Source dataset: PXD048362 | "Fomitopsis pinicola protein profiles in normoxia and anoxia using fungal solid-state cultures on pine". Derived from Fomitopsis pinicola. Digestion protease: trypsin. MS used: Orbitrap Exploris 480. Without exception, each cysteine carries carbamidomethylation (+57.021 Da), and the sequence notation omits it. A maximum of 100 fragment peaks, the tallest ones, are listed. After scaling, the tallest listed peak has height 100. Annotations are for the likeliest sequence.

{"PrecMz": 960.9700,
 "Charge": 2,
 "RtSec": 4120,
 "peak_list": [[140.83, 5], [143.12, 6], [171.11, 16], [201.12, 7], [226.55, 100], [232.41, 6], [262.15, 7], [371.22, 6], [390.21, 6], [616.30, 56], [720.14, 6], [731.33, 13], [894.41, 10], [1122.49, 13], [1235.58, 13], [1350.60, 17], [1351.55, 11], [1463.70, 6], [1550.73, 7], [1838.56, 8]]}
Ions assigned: {"y(5)": 616.30, "y(11)": 1350.60, "b(2)": 171.11, "y(10)": 1235.58, "y(6)": 731.33, "y(9)": 1122.49, "y(7)": 894.41, "y(2)": 262.15, "internal LS": 201.12, "y(13)": 1550.73, "y(12)": 1463.70, "a(2)": 143.12, "b(4)": 371.22, "y(3)": 390.21}
Interpretation: AVLSSIDLNNYDPEQSR, 0.99
Mods: none | Matched intensity: 57% | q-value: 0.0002 | Precursor neutral mass: 1919.925 Da | Order not shown by the fragments: A1-V2, L3-S4, P13-E14, S16-R17